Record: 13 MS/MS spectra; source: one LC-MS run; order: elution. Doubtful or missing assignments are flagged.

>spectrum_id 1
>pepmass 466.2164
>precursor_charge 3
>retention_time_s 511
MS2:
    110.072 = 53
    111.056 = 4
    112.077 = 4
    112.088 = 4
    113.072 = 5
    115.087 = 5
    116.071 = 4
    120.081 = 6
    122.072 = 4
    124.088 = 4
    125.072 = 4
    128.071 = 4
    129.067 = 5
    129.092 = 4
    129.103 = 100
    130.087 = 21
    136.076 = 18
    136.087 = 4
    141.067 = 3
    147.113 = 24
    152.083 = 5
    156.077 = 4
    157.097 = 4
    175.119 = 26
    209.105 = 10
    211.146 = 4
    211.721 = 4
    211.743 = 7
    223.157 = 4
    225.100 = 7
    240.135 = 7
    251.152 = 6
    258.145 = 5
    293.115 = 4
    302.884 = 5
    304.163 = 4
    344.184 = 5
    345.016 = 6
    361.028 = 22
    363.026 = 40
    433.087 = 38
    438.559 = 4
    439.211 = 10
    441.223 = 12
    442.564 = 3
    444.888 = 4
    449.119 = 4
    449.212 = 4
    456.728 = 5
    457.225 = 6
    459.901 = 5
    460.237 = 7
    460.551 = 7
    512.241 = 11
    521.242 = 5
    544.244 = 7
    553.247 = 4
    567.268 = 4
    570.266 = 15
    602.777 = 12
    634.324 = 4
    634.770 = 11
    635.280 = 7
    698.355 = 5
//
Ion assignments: 110.072 [imm H], 112.088 [imm R-NH3], 136.076 [imm Y], 175.119 [y1+], 304.163 [y2+], 441.223 [y3+], 444.888 [parent-CH4SO+++], 460.551 [parent-NH3+++], 521.242 [y8-CH4SO++], 544.244 [y8-H2O++], 553.247 [y8++], 570.266 [y4+], 602.777 [y9-CH4SO++], 634.770 [y9++], 698.355 [y5+]
Match: KYEM[Oxidation]MKEHER (60%); KYEMM[Oxidation]KEHER (40%)
Positional isomers that this scan does not fully resolve.
From protein: Nucleobindin-2 (NUCB2, P80303); Protein positions: 179-188

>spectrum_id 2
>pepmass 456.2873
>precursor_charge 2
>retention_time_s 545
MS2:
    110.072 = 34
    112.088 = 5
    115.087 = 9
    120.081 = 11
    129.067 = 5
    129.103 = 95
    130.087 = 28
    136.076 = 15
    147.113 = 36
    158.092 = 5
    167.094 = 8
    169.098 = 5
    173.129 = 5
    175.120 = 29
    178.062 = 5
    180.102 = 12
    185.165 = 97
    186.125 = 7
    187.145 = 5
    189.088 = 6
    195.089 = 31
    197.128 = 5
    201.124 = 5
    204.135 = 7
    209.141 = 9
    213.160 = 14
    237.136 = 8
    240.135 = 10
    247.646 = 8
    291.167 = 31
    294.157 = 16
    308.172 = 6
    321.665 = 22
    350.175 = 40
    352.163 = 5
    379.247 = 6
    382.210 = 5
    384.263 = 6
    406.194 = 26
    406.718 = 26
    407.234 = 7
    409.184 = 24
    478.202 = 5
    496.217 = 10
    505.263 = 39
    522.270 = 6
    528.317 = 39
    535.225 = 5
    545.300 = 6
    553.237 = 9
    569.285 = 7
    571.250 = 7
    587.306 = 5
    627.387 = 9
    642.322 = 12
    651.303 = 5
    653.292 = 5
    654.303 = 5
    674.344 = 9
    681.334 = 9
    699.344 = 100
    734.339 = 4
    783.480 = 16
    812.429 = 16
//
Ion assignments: 129.103 [y1-H2O+], 130.087 [y1-NH3+], 147.113 [y1+], 169.098 [b2-NH3+], 186.125 [b2+], 384.263 [b4+], 528.317 [y6+], 627.387 [y7+], 783.480 [y9+]
Match: KGVVPGGGLK (90%)
From protein: Eukaryotic translation initiation factor 3 subunit J (EIF3J, O75822); Protein positions: 224-233; Stretches of unproven order: P5-L9

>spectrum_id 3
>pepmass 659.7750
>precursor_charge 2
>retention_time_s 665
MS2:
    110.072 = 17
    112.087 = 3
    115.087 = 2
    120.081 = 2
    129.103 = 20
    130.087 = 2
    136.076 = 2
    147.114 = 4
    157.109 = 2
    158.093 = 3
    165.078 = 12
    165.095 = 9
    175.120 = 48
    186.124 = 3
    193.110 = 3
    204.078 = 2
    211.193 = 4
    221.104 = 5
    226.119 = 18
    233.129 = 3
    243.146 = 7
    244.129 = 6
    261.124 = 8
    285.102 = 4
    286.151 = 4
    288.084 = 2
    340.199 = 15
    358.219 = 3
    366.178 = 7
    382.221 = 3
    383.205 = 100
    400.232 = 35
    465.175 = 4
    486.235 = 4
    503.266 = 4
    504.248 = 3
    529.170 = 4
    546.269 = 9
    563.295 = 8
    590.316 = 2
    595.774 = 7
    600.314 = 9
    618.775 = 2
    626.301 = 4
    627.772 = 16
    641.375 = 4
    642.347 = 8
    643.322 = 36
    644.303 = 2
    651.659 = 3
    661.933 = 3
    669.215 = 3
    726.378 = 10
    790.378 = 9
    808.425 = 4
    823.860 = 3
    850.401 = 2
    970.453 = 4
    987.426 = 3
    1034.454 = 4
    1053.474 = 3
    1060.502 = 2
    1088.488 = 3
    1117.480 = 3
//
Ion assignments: 110.072 [imm H], 112.087 [imm R-NH3], 157.109 [y1-H2O+], 158.093 [y1-NH3+], 175.120 [y1+], 221.104 [b2-CH4SO+], 285.102 [b2+], 286.151 [y2-H2O+], 465.175 [b4-CH4SO+], 529.170 [b4+], 627.772 [parent-CH4SO++], 726.378 [y6-CH4SO+], 790.378 [y6+], 970.453 [y8-CH4SO+], 1034.454 [y8+], 1117.480 [y9-CH4SO+]
Match: HM[Oxidation]EDPLEM[Oxidation]ER (90%)
From protein: Cytoglobin (CYGB, Q8WWM9); Protein positions: 65-74; Stretches of unproven order: H1-M2, E3-D4, P5-E9

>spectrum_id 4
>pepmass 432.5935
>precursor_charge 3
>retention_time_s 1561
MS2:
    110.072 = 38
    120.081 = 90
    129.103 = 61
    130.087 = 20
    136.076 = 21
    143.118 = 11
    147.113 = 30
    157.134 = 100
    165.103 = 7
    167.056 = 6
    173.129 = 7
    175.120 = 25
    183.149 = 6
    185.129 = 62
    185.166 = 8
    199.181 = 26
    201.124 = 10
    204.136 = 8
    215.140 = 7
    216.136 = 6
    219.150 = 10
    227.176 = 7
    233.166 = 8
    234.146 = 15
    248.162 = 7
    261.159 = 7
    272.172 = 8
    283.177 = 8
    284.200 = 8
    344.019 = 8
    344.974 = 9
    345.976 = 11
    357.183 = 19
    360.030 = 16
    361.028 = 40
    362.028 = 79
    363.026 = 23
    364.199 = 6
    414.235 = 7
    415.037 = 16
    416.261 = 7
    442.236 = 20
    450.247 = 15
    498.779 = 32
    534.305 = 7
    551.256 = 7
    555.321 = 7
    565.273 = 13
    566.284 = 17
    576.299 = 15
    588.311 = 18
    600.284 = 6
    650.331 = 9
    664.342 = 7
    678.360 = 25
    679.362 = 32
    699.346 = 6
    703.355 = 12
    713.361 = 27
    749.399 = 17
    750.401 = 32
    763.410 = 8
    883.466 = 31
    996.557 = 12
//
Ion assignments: 129.103 [y1-H2O+], 130.087 [y1-NH3+], 143.118 [a2+], 147.113 [y1+], 357.183 [b7++], 414.235 [a5+], 442.236 [b5+], 713.361 [b7+]
Match: AVSSPDRILPLK (50%)

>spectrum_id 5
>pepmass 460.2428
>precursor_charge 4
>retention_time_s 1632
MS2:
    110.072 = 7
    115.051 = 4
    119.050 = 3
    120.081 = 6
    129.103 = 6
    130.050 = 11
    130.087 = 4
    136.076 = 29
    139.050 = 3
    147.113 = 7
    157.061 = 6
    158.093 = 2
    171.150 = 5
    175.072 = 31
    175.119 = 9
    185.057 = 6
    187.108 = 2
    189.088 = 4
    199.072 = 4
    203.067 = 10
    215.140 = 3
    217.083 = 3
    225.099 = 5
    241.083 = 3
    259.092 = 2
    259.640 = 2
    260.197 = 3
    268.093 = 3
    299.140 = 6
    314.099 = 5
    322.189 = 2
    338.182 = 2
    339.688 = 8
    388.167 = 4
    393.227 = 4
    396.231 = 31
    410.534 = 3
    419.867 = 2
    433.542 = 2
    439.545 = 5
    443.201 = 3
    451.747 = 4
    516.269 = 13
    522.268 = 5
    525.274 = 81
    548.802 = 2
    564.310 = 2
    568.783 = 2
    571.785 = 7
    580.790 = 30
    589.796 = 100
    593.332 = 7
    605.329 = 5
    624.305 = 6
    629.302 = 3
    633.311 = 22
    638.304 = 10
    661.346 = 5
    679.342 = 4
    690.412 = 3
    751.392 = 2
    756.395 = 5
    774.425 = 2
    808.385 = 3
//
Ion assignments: 110.072 [imm H], 129.103 [y1-H2O+], 130.087 [y1-NH3+], 136.076 [imm Y], 147.113 [y1+], 260.197 [y2+], 388.167 [b3+], 605.329 [y11++], 629.302 [b5+], 690.412 [y6+]
Match: YSHLQPGDHLTDITLK (90%)
From protein: Lysine--tRNA ligase (KARS1, Q15046); Protein positions: 112-127; Stretches of unproven order: Y1-H3, L4-Q5, P6-L10, T11-T14

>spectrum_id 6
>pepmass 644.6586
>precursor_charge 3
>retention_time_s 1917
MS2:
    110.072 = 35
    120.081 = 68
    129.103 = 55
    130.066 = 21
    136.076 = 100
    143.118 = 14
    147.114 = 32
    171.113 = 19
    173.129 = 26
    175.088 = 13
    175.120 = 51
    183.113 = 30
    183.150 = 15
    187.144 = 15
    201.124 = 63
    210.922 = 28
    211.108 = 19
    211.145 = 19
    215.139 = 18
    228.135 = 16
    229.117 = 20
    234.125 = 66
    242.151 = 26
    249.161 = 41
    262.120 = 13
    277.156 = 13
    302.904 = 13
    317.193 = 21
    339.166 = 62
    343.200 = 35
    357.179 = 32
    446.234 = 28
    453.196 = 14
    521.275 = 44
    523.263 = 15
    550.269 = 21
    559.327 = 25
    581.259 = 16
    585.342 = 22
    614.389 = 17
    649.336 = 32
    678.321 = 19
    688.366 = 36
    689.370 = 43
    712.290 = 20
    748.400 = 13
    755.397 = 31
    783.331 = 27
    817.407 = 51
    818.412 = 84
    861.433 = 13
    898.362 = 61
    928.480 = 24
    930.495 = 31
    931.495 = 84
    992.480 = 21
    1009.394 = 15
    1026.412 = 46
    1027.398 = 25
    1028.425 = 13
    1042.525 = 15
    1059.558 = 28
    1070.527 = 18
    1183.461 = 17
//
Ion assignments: 175.120 [y1+], 242.151 [b2+], 550.269 [y4+], 585.342 [y5-CH4SO+], 649.336 [y5+], 748.400 [y6+], 928.480 [y8-CH4SO+], 992.480 [y8+]
Match: LQQTQNQVDEVVDIM[Oxidation]R (90%)
From protein: Vesicle-associated membrane protein 3 (VAMP3, Q15836); Protein positions: 15-30; Stretches of unproven order: L1-Q2, Q3-V8, D9-E10, D13-M15
Likely co-fragmented peptide: EVQLEELEAAR [z=2] - 317.193 [y3+], 357.179 [b3+], 559.327 [y5+], 688.366 [y6+], 817.407 [y7+], 930.495 [y8+]

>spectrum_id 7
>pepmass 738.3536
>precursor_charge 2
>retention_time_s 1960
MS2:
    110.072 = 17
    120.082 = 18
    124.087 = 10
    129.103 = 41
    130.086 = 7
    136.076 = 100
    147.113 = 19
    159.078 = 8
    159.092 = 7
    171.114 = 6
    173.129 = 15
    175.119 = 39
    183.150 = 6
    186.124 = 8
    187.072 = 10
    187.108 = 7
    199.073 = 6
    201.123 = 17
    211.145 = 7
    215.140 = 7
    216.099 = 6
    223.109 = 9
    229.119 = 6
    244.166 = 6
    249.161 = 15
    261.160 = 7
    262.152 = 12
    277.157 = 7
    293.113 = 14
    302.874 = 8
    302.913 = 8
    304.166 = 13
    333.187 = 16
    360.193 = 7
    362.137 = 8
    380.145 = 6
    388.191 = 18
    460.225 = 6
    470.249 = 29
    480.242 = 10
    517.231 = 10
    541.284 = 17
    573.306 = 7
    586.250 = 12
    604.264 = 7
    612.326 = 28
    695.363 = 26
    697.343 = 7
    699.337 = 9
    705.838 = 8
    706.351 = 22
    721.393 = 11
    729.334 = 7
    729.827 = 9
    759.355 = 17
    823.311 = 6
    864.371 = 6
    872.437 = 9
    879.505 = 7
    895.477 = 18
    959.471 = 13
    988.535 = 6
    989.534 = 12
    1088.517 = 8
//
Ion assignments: 110.072 [imm H], 136.076 [imm Y], 159.078 [int AS], 173.129 [int SL-CO], 175.119 [y1+], 201.123 [int SL], 249.161 [int LY-CO], 262.152 [y2+], 277.157 [int LY], 293.113 [int YE], 333.187 [y3+], 360.193 [a3+], 362.137 [int YES-H2O], 380.145 [int YES], 388.191 [b3+], 470.249 [y4+], 480.242 [y9++], 517.231 [b4+], 541.284 [y5+], 586.250 [b5-H2O+], 604.264 [b5+], 612.326 [y6+], 695.363 [y7-CH4SO+], 699.337 [b6-H2O+], 706.351 [parent-CH4SO++], 729.334 [parent-H2O++], 729.827 [parent-NH3++], 759.355 [y7+], 864.371 [b7+], 872.437 [y8+], 895.477 [y9-CH4SO+], 959.471 [y9+], 1088.517 [y10+]
Match: [Gln->pyro-Glu]-QLYESLM[Oxidation]AAHASR (99%)
From protein: Protein MIX23 (MIX23, Q4VC31); Protein positions: 55-67; Stretches of unproven order: Q1-Y3

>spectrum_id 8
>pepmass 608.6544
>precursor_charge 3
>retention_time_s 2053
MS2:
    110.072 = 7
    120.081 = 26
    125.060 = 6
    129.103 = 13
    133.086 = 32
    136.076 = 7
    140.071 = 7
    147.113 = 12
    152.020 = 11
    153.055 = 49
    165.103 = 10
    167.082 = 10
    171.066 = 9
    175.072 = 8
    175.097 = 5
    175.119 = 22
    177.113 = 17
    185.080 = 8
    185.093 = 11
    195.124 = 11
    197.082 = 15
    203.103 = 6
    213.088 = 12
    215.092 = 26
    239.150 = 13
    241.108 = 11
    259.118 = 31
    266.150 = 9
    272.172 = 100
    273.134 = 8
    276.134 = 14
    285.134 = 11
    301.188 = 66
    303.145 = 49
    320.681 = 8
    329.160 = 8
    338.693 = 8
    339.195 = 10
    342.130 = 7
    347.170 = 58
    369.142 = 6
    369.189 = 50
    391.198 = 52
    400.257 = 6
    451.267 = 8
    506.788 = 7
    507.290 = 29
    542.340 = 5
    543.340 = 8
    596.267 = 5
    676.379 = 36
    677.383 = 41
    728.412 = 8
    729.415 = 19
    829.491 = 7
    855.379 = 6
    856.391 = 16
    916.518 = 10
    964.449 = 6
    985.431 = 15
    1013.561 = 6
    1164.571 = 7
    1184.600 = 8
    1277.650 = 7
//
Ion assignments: 110.072 [imm H], 120.081 [imm F], 175.119 [y1+], 272.172 [y2+], 276.134 [b2+], 320.681 [y5++], 342.130 [int EDP], 369.189 [y3-H2O+], 451.267 [int LSIH], 1184.600 [b10+]
Match: FQLSIHTLEDPRDPR (90%)
From protein: Potassium-transporting ATPase alpha chain 1 (ATP4A, P20648); Protein positions: 499-513; Stretches of unproven order: F1-Q2, L3-D10, P11-D13

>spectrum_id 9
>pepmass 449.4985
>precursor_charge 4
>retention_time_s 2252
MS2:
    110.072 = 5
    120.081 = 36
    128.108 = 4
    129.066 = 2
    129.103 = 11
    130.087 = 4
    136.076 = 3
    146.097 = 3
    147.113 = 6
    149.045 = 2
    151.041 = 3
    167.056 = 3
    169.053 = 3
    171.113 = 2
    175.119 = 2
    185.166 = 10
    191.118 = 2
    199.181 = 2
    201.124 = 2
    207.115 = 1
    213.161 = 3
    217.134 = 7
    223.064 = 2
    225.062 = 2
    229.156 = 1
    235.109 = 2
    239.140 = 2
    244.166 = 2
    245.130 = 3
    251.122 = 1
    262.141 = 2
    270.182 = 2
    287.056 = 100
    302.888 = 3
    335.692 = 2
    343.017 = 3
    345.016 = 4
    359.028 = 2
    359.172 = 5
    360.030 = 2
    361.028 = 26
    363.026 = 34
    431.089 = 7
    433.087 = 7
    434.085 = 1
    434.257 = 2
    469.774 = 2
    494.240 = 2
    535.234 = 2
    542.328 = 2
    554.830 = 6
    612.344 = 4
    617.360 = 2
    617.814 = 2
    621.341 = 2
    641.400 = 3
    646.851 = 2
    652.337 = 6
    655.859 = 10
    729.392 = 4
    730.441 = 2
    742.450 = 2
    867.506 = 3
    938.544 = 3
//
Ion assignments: 110.072 [imm H], 120.081 [imm F], 175.119 [y1+], 217.134 [a2+], 245.130 [b2+], 652.337 [y6+]
Match: FPAEIHVVHLSTAFAR (60%)

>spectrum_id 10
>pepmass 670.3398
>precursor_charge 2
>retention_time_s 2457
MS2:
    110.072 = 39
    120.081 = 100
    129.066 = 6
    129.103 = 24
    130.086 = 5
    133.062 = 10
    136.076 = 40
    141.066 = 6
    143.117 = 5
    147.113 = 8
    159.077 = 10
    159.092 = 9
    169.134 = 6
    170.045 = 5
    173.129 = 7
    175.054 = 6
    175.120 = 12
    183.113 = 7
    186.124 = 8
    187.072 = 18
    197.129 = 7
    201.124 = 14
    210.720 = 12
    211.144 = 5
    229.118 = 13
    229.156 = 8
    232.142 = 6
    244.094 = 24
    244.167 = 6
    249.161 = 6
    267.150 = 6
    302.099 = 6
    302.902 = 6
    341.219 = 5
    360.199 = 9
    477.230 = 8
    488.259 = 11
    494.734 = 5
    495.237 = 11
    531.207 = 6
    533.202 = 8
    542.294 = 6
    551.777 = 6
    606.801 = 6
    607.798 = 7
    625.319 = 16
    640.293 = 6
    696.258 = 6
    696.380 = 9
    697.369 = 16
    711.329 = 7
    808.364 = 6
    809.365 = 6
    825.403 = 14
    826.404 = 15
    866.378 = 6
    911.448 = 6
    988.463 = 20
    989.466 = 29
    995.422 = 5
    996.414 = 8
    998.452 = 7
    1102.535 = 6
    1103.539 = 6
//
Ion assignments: 136.076 [imm Y], 187.072 [y2-H2O+], 201.124 [a2+], 229.118 [b2+], 477.230 [y5+], 640.293 [y6+], 711.329 [y7+], 911.448 [y9+]
Match: LDLSSLAYSGKDA (90%)
From protein: Frataxin, mitochondrial (FXN, Q16595); Protein positions: 198-210; Stretches of unproven order: L1-D2, L3-S4, S5-L6, S9-A13

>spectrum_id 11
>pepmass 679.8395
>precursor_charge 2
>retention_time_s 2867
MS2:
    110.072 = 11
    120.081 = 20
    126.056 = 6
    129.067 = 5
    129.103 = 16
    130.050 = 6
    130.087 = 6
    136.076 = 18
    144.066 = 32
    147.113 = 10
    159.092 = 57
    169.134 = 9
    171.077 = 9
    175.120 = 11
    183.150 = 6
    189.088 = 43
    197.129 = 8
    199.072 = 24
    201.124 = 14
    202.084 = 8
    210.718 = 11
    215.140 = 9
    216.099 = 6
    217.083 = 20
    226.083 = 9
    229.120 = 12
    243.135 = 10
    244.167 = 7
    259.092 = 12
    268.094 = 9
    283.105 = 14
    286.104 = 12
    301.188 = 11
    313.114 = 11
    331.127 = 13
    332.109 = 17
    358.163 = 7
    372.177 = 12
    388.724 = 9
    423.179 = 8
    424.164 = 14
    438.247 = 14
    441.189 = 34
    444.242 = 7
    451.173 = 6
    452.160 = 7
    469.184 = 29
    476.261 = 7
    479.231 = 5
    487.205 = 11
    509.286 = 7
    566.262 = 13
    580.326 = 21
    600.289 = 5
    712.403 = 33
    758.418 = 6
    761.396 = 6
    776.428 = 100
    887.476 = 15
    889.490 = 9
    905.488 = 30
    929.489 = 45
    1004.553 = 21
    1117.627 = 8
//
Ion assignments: 130.050 [b1+], 175.120 [y1+], 189.088 [a2+], 199.072 [b2-H2O+], 217.083 [b2+], 313.114 [b3-H2O+], 331.127 [b3+], 761.396 [y6+], 929.489 [y8+]
Match: [Acetyl]-SSNVPADMINLR (99%)
From protein: Ubiquitin-like protein 3 (UBL3, O95164); Protein positions: 2-13; Stretches of unproven order: P5-A6, D7-L11
Likely co-fragmented peptide: DTSEDIEELVEPVAAHGPK [z=3] - 147.113 [y1+], 244.167 [y2+], 301.188 [y3+], 438.247 [y4+], 509.286 [y5+], 580.326 [y6+], 905.488 [y9+], 1004.553 [y10+]

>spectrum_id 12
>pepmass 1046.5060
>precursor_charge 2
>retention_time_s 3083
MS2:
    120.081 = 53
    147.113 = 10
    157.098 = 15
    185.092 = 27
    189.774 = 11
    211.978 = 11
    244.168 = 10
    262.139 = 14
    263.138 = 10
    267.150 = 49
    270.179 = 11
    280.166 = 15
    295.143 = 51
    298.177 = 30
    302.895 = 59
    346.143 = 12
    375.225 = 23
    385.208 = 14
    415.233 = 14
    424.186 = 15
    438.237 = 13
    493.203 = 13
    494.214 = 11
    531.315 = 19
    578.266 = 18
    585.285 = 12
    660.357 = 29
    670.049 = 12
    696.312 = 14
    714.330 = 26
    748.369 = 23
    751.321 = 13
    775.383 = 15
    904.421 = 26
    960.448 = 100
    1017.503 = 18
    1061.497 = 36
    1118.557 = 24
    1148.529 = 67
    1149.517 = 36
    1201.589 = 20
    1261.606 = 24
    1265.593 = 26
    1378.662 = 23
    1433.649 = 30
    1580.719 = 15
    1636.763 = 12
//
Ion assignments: 147.113 [y1+], 157.098 [a2+], 185.092 [b2+], 262.139 [y2+], 270.179 [a3+], 280.166 [b3-H2O+], 298.177 [b3+], 375.225 [y3+], 385.208 [b4+], 438.237 [b5-H2O+], 531.315 [y5+], 585.285 [b6+], 660.357 [y6+], 696.312 [b7-H2O+], 714.330 [b7+], 775.383 [y7+], 904.421 [y8+], 1017.503 [y9+], 1118.557 [y10+], 1201.589 [y11-CH4SO+], 1265.593 [y11+], 1378.662 [y12+], 1636.763 [y14+]
Match: SPLSAEELM[Oxidation]TIEDEGVLDK (99%)
From protein: Smoothelin (SMTN, P53814); Protein positions: 576-594; Stretches of unproven order: S1-P2, G15-V16

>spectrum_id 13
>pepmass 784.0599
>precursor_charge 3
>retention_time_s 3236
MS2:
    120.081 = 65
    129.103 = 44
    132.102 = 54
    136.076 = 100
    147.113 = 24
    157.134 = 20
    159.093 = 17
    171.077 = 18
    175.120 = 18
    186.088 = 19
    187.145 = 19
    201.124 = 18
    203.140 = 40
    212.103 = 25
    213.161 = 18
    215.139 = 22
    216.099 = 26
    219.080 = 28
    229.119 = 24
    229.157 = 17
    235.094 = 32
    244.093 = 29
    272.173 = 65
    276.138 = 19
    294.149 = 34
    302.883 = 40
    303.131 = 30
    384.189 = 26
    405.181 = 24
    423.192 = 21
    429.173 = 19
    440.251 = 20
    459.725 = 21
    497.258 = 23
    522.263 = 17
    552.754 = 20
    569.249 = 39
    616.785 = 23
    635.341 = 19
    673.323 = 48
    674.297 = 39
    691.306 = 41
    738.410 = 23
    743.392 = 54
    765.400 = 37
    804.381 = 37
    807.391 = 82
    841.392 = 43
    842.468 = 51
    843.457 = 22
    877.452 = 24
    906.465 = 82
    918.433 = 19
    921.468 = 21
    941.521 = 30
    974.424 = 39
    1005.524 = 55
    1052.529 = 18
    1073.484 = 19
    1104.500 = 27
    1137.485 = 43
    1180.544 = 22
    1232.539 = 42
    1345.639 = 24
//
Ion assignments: 120.081 [imm F], 129.103 [y1-H2O+], 147.113 [y1+], 212.103 [y3++], 276.138 [y2-H2O+], 294.149 [y2+], 405.181 [y3-H2O+], 423.192 [y3+], 429.173 [int NADQ], 459.725 [b8++], 522.263 [y4+], 552.754 [b10++], 616.785 [b11++], 635.341 [y5+], 673.323 [b12++], 691.306 [b6+], 743.392 [y7-CH4SO+], 804.381 [b7+], 807.391 [y7+], 842.468 [y8-CH4SO+], 906.465 [y8+], 918.433 [b8+], 1005.524 [y9+], 1104.500 [b10+], 1232.539 [b11+], 1345.639 [b12+]
Match: DGDKFQINADQLVVGDLVEM[Oxidation]K (99%)
From protein: Potassium-transporting ATPase alpha chain 1 (ATP4A, P20648); Protein positions: 185-205; Stretches of unproven order: D1-Q6, A9-D10, G15-D16

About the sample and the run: Source organism: Homo sapiens. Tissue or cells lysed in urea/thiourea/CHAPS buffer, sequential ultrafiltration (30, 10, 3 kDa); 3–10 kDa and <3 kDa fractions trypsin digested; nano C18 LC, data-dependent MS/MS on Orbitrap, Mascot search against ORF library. Cleaved with trypsin. MS/MS on Orbitrap Fusion Lumos, fragmentation by HCD.